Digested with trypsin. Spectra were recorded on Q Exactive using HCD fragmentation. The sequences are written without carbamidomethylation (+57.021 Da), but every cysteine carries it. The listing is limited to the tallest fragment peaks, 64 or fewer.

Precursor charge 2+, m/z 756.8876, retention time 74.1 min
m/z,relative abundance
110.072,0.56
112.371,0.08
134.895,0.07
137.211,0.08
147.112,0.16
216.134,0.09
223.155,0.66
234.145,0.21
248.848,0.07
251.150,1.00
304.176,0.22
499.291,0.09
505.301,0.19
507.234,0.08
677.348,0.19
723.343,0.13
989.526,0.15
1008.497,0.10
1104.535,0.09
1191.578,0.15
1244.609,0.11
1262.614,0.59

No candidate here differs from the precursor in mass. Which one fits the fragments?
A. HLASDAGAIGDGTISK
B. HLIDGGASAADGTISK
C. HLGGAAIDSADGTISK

Answer: A
Match counts for b and y ions: 10 for A, 5 for B and 5 for C.

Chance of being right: 0.99
Fragment ions: b2 = 251.150 | a2 = 223.155 | y14 = 1262.614 | imm. H = 110.072 | b3-H2O = 304.176 | y2 = 234.145 | y5 = 505.301 | y7 = 677.348 | y1 = 147.112 | y11 = 989.526 | y13 = 1191.578 | b8 = 723.343 | y14-H2O = 1244.609 | y12 = 1104.535 | y2-H2O = 216.134